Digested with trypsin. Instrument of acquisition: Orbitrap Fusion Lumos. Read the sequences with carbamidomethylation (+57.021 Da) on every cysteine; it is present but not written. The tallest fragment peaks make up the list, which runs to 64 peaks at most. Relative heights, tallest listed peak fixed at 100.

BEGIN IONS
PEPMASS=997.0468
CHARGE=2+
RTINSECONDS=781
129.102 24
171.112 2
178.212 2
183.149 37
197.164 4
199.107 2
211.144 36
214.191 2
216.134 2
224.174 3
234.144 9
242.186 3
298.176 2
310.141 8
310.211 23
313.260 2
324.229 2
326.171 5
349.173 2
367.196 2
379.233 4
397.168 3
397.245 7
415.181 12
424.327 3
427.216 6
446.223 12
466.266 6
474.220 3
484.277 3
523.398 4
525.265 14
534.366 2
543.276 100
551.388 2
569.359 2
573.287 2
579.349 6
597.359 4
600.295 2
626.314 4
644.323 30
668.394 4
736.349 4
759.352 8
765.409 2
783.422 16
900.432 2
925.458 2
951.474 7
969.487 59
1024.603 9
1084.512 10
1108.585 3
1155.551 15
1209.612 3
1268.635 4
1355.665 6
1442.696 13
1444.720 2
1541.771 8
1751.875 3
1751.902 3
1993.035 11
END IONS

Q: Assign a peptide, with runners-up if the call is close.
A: KIPIVSSLADPLDTPPDSK, 99%

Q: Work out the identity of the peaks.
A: y1-H2O 129.102; internal TP-CO 171.112; internal IP-CO 183.149; internal TP 199.107; internal IP 211.144; a2 214.191; y2-H2O 216.134; b2-H2O 224.174; y2 234.144; b2 242.186; internal PPD 310.141; internal PIV 310.211; internal IPI 324.229; internal DPL 326.171; y3 349.173; internal PPDS 397.168; internal PIVS 397.245; internal PLDT 427.216; y4 446.223; internal PIVSS 484.277; a5 523.398; y5-H2O 525.265; b5-NH3 534.366; y5 543.276; b5 551.388; internal PIVSSL 597.359; y6-H2O 626.314; y6 644.323; y7 759.352; y9-H2O 951.474; y9 969.487; b10 1024.603; y10 1084.512; y11 1155.551; y12 1268.635; y13 1355.665; y14 1442.696; y15 1541.771; y17 1751.902

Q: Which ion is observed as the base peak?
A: mz=543.276; ion=y5; description=the last 5 residues (PPDSK), charge 1+